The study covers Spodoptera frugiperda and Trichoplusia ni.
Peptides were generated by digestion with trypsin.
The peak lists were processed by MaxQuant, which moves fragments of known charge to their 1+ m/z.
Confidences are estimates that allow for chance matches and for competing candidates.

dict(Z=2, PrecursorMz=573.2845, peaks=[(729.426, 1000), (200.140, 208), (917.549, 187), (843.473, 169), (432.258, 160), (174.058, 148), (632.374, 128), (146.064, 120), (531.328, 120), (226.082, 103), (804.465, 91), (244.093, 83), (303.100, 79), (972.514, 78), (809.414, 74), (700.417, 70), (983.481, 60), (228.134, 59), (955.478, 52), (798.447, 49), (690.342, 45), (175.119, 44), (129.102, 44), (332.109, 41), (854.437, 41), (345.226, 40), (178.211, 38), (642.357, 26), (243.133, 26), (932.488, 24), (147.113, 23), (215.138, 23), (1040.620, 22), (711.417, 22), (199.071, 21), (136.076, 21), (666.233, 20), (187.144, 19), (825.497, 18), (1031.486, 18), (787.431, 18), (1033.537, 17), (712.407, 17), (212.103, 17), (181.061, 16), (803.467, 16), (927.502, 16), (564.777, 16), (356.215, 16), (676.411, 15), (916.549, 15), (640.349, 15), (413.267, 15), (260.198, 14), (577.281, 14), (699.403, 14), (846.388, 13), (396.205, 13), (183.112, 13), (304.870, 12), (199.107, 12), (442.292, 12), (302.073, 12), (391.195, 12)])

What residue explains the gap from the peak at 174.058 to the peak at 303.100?
The spacing comes out at 129.042. That corresponds to glutamate (E), residue mass 129.043.

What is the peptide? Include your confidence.
[+42.0106]-MENPTVSGLR
How sure: almost certain, 99%
Not ruled out: n/a

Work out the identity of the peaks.
729.426 (y7+), 843.473 (y8+), 432.258 (y4+), 174.058 (b1+), 632.374 (y6+), 146.064 (a1+), 531.328 (y5+), 226.082 (internal EN-H2O), 244.093 (internal EN), 303.100 (b2+), 972.514 (y9+), 955.478 (y9-NH3+), 175.119 (y1+), 345.226 (y3+), 711.417 (y7-H2O+), 712.407 (y7-NH3+), 212.103 (internal NP), 564.777 (prec-NH3++), 356.215 (y7-H2O++), 199.107 (internal PT)

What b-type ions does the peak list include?
b1 and b2.

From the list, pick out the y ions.
y1, y3, y4, y5, y6, y7, y8 and y9.

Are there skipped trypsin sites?
No missed cleavages.